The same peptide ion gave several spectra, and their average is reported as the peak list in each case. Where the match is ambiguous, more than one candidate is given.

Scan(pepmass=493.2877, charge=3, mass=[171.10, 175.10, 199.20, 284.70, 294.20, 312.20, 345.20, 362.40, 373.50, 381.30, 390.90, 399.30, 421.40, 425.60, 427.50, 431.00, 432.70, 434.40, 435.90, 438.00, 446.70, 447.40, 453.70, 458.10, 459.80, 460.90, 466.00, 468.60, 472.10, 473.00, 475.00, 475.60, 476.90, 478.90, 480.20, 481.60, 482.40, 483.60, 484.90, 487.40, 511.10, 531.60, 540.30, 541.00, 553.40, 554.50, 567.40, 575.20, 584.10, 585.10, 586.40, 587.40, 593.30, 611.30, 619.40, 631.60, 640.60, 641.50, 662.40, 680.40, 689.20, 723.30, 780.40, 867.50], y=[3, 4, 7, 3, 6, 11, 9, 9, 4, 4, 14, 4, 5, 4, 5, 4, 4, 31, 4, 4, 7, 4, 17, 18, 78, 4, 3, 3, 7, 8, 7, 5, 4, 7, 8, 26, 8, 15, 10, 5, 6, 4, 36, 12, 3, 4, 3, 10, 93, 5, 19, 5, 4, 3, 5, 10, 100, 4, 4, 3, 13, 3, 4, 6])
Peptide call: TPLSVLSGHQLAVR (confidence 99%)
Modifications: none; Formula: C65H112N20O19; Calculated monoisotopic mass: 1476.8413 Da; Intensity explained: 65%; Bonds covered: 11 of 13; Organism: Schizosaccharomyces pombe; Stretches of unproven order: V5-L6, A12-V13
Peaks accounted for: y1 = 175.10 | y3 = 345.20 | y4 = 458.10 | y5 = 586.40 | y6 = 723.30 | y6^2+ = 362.40 | y7 = 780.40 | y7^2+ = 390.90 | y8 = 867.50 | y8^2+ = 434.40 | y10^2+ = 540.30 | y11^2+ = 584.10 | y12^2+ = 640.60 | y13^2+ = 689.20 | y13^3+ = 459.80 | b2 = 199.20 | b3 = 312.20 | b4 = 399.30 | b6 = 611.30 | b11^2+ = 567.40 | y12-18^2+ = 631.60 | a2 = 171.10 | y5 iso1 = 587.40

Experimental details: The material is from Schizosaccharomyces pombe. Fragmented by CID. Expect fragment mass errors of up to 0.5 m/z.